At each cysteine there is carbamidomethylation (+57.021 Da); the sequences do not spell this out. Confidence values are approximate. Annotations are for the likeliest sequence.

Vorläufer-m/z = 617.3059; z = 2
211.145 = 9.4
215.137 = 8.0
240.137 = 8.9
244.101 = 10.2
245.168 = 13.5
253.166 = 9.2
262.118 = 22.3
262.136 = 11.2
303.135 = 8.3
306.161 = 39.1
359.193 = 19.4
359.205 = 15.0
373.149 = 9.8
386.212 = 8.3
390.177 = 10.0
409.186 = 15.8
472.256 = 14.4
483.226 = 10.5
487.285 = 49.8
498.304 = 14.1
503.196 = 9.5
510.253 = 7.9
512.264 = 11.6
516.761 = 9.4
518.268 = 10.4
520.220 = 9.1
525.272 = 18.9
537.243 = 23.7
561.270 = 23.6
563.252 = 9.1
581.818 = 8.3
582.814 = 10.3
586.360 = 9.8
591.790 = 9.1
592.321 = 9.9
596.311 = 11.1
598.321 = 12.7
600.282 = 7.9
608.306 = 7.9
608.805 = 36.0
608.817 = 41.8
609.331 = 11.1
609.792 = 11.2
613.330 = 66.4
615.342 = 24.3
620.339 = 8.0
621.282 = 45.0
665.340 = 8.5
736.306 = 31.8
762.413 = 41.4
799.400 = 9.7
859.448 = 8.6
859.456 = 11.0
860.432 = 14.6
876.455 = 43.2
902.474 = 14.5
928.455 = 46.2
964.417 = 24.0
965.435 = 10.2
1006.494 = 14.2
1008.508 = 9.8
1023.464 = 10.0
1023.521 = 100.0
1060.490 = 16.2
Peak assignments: 306.16: y2 | 621.28: y4 | 736.31: y5 | 964.42: y7 | 498.30: b4 | 613.33: b5 | 799.40: b6 | 928.46: b7 | 253.17: b2-NH3 | 596.31: b5-NH3 | 608.31: p-H2O 2+ | 608.81: p-NH3 2+
Matches:
- IRIDDWEMR, probability 99%
Modified residues: none; Chemical formula: C53H84N16O16S; Calculated monoisotopic mass: 1232.5972 Da; Precursor mass error: +0.0 ppm; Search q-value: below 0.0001; Source protein: Enoyl-[acyl-carrier-protein] reductase [NADH] (fabV, A0AAC9D6F0); Position in protein: 329-337; Precursor neutral mass: 1232.597 Da

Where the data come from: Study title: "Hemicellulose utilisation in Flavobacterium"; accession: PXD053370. The sample was taken from Flavobacterium sp. F52. Experimental condition: material: whole cells; medium: minimal A medium with glucose. Proteolysis was carried out with trypsin. The instrument was Orbitrap Fusion.